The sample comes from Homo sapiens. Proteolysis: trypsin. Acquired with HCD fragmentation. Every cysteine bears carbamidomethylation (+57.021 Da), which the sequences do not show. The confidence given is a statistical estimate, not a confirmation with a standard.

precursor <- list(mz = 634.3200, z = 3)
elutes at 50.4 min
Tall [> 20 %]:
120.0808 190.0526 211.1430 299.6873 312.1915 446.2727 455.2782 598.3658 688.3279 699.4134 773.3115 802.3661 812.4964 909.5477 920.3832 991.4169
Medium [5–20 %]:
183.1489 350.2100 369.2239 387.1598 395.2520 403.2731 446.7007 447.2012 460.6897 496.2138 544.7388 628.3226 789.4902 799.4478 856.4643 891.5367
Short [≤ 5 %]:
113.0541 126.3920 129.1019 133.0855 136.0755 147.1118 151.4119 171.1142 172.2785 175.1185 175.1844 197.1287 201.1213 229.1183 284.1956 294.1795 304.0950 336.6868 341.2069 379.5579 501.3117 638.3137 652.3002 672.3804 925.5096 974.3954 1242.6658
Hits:
#1 [Carbamyl]-M[Oxidation]NPEKDFAPLTPNIVR: 0.90
Calculated mass: 1899.9513 Da; Precursor error: -6.9 ppm; Share of listed intensity explained: 63%; Organism: Homo sapiens
Assigned peaks: 120.0808 [immonium F]; 175.1185 [y1]; 183.1489 [int PL-28]; 211.1430 [int PL]; 294.1795 [int PLT-18]; 299.6873 [y5(2+)]; 312.1915 [int PLT]; 341.2069 [y6-18(2+)]; 350.2100 [y6(2+)]; 446.2727 [y8-18(2+)]; 455.2782 [y8(2+)]; 501.3117 [y4]; 598.3658 [y5]; 628.3226 [prec-18(3+)]; 652.3002 [b11(2+)]; 688.3279 [int PEKDFA]; 699.4134 [y6]; 812.4964 [y7]; 891.5367 [y8-18]; 909.5477 [y8]; 974.3954 [b8-18]